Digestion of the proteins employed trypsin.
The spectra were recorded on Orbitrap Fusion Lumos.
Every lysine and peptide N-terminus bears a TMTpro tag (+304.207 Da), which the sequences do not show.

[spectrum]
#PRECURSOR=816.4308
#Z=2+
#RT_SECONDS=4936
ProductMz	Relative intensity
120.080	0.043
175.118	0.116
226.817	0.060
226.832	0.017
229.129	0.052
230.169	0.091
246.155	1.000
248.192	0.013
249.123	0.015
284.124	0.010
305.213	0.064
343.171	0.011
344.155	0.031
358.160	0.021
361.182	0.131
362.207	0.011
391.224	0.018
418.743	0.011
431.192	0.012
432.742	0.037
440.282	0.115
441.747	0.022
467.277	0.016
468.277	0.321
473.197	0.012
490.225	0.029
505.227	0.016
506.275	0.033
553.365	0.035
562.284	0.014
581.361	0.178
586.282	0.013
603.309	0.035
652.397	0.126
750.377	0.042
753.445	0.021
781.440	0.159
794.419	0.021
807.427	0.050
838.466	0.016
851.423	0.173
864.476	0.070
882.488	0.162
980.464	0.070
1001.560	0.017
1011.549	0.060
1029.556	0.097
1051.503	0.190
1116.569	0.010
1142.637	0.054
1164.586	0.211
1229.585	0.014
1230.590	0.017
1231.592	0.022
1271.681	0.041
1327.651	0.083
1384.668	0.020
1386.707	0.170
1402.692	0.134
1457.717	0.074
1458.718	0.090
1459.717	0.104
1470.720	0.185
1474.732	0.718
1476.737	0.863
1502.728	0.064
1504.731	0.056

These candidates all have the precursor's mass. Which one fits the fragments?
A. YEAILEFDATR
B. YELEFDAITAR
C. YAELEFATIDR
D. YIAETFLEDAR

The answer is YIAETFLEDAR, option D.

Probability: 0.99
Interpreted peaks: 246.155 [y2]; 468.277 [b1]; 1164.586 [y10]; 1051.503 [y9]; 581.361 [b2]; 851.423 [y7]; 1386.707 [b9]; 882.488 [b5]; 781.440 [b4]; 361.182 [y3]; 652.397 [b3]; 175.118 [y1]; 440.282 [a1]; 1029.556 [b6]; 980.464 [y8]; 864.476 [b5-H2O]; 305.213 [intact tag]; 1011.549 [b6-H2O]; 1142.637 [b7]; 229.129 [y2-NH3]; 807.427 [parent-H2O^2+]; 120.080 [imm(F)]; 750.377 [y6]; 1271.681 [b8]; 553.365 [a2]; 603.309 [y5]; 344.155 [y3-NH3]; 490.225 [y4]; 753.445 [a4]; 358.160 [int. LED]; 1001.560 [a6]; 505.227 [int. FLED]; 249.123 [int. TF]; 586.282 [y5-NH3]; 473.197 [y4-NH3]; 362.207 [int. TFL]; 343.171 [y3-H2O]